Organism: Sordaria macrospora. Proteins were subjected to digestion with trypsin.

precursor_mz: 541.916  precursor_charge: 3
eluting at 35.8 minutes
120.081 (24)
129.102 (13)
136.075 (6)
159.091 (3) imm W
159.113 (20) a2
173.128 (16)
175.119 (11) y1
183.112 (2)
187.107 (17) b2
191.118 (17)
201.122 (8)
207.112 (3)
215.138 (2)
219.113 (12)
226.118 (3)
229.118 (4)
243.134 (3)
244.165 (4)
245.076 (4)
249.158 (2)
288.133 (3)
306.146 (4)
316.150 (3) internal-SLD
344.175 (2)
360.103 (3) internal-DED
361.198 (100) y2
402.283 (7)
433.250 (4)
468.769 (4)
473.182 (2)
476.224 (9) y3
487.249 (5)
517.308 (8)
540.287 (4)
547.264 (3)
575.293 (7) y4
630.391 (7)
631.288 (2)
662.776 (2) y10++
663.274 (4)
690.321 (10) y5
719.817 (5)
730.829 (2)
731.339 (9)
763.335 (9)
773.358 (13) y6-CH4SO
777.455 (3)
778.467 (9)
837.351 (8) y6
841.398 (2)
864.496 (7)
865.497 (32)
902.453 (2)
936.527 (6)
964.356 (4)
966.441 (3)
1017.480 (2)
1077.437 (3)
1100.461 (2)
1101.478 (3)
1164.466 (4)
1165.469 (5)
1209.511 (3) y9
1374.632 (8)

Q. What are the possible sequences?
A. VSLDEDKM[+15.9949]DVDWR, high, 99%